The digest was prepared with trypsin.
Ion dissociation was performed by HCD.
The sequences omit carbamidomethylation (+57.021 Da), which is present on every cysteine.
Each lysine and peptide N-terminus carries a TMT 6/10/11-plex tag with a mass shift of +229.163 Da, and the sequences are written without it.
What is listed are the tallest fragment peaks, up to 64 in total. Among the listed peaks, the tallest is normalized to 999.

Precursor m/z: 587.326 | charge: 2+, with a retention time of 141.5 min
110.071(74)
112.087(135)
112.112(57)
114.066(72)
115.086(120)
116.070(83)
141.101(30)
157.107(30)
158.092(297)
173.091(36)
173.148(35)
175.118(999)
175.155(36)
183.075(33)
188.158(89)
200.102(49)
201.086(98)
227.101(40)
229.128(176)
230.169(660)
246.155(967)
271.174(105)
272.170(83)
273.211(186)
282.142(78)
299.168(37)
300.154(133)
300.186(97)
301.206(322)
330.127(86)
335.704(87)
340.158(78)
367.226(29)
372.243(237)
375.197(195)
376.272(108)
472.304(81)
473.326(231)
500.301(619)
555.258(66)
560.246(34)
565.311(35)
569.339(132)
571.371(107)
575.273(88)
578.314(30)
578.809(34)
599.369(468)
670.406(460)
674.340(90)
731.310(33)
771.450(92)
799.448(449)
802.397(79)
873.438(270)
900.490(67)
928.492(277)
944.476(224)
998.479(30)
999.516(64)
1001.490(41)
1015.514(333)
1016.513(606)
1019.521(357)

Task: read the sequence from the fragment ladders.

Precursor m/z 587.326 at 2+ works out to 1172.637 Da neutral mass.

Here is the y series, read from the C-terminus and starting from water plus a proton (19.018):
y1 175.118: +156.100 = R
y2 246.155: +71.037 = A
y3 375.197: +129.042 = E
y5 575.273: +200.076 = possibly A + E
y6 674.340: +99.067 = V
y7 802.397: +128.057 = Q
y8 873.438: +71.041 = A
Taking the last y ion from MH+ leaves 300.21 = A with the terminal +229.16

Start at 1.007 (a proton) and follow the b series from the N-terminus:
b1 301.206: +300.199 = A with the terminal +229.16
b2 372.243: +71.037 = A
b3 500.301: +128.058 = Q
b4 599.369: +99.068 = V
b5 670.406: +71.037 = A
b6 799.448: +129.042 = E
b7 928.492: +129.044 = E
Taking water and the last b ion from MH+ leaves 227.14 = possibly A + R, or L/I + N, or Q + V

For the matched peptide, AAQVAEEAR, the calculated mass is 1172.635 Da.

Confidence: high, 99%
Fragment ions:
  112.087 immonium R-NH3
  157.107 y1-H2O
  158.092 y1-NH3
  173.091 int(AE-CO)
  175.118 y1
  183.075 int(AE-H2O)
  200.102 int(AQ)
  201.086 int(AE)
  229.128 y2-NH3
  230.169 tag ion
  246.155 y2
  273.211 a1
  282.142 int(VAE-H2O)
  299.168 int(AQV)
  300.154 int(VAE)
  301.206 b1
  330.127 int(AEE)
  372.243 b2
  375.197 y3
  472.304 a3
  500.301 b3
  571.371 a4
  575.273 y5
  578.314 parent-H2O++
  578.809 parent-NH3++
  599.369 b4
  670.406 b5
  674.340 y6
  771.450 a6
  799.448 b6
  802.397 y7
  873.438 y8
  900.490 a7
  928.492 b7